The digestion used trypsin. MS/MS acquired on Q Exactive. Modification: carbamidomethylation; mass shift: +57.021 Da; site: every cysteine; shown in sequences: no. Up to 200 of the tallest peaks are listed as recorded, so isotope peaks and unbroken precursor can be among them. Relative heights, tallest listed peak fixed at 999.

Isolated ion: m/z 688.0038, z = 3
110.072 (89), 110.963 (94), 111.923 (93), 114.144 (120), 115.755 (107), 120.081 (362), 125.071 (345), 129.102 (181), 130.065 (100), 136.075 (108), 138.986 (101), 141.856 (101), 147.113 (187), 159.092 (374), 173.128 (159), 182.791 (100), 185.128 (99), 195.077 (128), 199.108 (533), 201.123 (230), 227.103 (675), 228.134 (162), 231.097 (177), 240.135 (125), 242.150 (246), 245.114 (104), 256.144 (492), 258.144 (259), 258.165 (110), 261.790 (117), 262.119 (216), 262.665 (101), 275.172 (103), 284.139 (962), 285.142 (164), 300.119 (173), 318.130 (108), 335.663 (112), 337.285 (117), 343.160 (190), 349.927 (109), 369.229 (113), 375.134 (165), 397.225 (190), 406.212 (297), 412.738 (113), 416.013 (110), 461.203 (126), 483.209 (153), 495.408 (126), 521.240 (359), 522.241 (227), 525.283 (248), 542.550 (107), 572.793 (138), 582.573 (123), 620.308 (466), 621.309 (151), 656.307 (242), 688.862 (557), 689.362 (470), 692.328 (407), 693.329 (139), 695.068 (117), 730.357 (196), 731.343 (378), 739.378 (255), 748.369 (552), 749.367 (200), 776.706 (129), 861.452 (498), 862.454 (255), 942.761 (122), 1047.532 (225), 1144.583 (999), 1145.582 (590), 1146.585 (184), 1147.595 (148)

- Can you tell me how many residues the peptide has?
  Peptide length = 17 residues.

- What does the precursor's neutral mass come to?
  The m/z less the proton mass (1.00728), all multiplied by 3, is 2060.990 Da.

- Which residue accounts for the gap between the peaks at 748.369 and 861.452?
  The spacing of 113.083 matches leucine or isoleucine (L/I), whose residue mass is 113.084.

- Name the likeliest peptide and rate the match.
  LSTEFNPEPWIQVDMQK [almost certain, 99%]

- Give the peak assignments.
  y9 = 1144.58; int PW = 284.14; int PE = 227.10; y9 iso1 = 1145.58; y6 = 748.37; int PE-CO = 199.11; y7 = 861.45; int PW-CO = 256.14; y5 = 620.31; b6 = 692.33; y6-NH3 = 731.34; immonium W = 159.09; immonium F = 120.08; y4 = 521.24; y3 = 406.21; y2-NH3 = 258.14; int PWIQVD = 739.38; y7 iso1 = 862.45; int PWIQ = 525.28; int IQ = 242.15; b2 = 201.12; y4 iso1 = 522.24; y8 = 1047.53; int FN = 262.12; y6 iso1 = 749.37; y6-H2O = 730.36; int PWI = 397.23; int QVD = 343.16; y1 = 147.11; y9 iso2 = 1146.59; y1-H2O = 129.10; int TE = 231.10; int STE-H2O = 300.12; int DMQ = 375.13; int PW iso1 = 285.14; int QV = 228.13; a2 = 173.13; y5 iso1 = 621.31; y9 iso3 = 1147.60; b6 iso1 = 693.33; y9++ = 572.79; int STE = 318.13; y2 = 275.17

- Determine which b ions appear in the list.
  b2 and b6.